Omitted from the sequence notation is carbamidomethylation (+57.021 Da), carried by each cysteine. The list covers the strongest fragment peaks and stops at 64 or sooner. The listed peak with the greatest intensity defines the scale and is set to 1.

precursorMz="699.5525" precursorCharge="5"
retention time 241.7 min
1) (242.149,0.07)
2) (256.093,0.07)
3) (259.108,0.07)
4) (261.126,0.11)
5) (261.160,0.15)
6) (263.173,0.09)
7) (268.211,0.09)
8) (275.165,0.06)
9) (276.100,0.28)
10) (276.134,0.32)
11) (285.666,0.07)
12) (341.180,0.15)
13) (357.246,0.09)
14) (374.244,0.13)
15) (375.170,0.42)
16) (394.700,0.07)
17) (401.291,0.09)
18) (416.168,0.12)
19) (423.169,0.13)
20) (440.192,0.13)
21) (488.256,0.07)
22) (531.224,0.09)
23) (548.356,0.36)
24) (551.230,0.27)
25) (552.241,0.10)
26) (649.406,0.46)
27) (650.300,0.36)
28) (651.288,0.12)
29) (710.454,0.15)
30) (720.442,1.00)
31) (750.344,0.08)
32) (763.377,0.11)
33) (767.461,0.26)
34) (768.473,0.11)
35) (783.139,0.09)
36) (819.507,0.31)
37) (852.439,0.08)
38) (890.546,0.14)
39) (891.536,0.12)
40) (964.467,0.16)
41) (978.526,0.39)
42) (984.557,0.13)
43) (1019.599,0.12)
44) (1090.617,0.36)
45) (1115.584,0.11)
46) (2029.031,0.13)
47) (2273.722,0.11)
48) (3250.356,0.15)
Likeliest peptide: FQM[Oxidation]QVLPQCGHAVHEDAPDKVAEAVATFLIR (90%)
Modified residues: oxidation on M3
Formula: C154H241N43O46S2
Theoretical neutral mass: 3492.7282 Da
Precursor mass error: -0.6 ppm
Share of listed intensity explained: 62%
Cleavages seen: 13 of 30
Marked peaks: y(6) at 720.44 | y(5) at 649.41 | M[Oxidation]QV internal at 375.17 | y(4) at 548.36 | b(5) at 650.30 | y(10) at 1090.62 | b(2) at 276.13 | y(7) at 819.51 | QM[Oxidation] internal at 276.10 | b(4) at 551.23 | PDK internal at 341.18 | FL internal at 261.16 | y(8) at 890.55 | b(3) at 423.17 | FLI internal at 374.24 | y(9) at 1019.60 | b(6) at 763.38 | y(3) at 401.29 | M[Oxidation]QVL internal at 488.26 | b(2)-NH3 at 259.11 | AVA internal at 242.15

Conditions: Organism(s): Homo sapiens. Conditions of this sample: material: ectopic endometriotic stromal cells; method: SILAC spike-in standard, Q Exactive LC-MS/MS. Digested with trypsin. Ions fragmented via HCD.